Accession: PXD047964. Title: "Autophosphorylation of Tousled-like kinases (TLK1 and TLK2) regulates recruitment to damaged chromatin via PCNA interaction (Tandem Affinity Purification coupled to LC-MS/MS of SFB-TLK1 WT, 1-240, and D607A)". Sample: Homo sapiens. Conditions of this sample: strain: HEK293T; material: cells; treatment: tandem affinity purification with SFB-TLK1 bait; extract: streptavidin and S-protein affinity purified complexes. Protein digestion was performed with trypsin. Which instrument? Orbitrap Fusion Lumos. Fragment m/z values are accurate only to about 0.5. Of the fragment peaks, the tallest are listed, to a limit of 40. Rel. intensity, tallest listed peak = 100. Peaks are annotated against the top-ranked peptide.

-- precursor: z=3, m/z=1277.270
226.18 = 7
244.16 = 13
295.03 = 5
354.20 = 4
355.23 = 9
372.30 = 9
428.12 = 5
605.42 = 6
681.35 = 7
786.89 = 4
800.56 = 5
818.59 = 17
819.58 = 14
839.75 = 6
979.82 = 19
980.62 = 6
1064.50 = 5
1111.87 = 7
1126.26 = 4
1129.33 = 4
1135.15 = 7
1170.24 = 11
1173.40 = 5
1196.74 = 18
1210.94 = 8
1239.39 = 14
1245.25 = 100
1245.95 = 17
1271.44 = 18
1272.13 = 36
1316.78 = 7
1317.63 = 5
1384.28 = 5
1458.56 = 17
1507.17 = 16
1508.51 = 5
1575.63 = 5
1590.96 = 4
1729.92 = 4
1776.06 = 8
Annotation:
226.18 → y2-H2O
244.16 → y2
295.03 → b3-H2O
354.20 → y3-H2O
355.23 → y3-NH3
372.30 → y3
681.35 → y6
800.56 → y7-H2O
818.59 → y7
1135.15 → y32+++
1170.24 → b23-H3PO4++
1239.39 → y23-H2O++
1245.25 → b24-H2O++
1316.78 → b13-H2O
1590.96 → y15
Sequence: SPQNSHSHSTPSSSVRPNSPS[+79.9663]PTALAFGDHPIVQPK as its M+1 isotope (confidence 0.15); alternatively S[+79.9663]PQNSHSHSTPSSSVRPNSPSPTALAFGDHPIVQPK as its M+1 isotope (confidence 0.10); alternatively SPQNSHSHSTPSSSVRPNS[+79.9663]PSPTALAFGDHPIVQPK as its M+1 isotope (confidence 0.10); alternatively SPQNSHSHST[+79.9663]PSSSVRPNSPSPTALAFGDHPIVQPK as its M+1 isotope (confidence 0.05); alternatively another sequence or form (confidence 0.60)
Positional isomers that this scan does not fully resolve.
Neutral mass: 3828.788 Da (M+1 peak)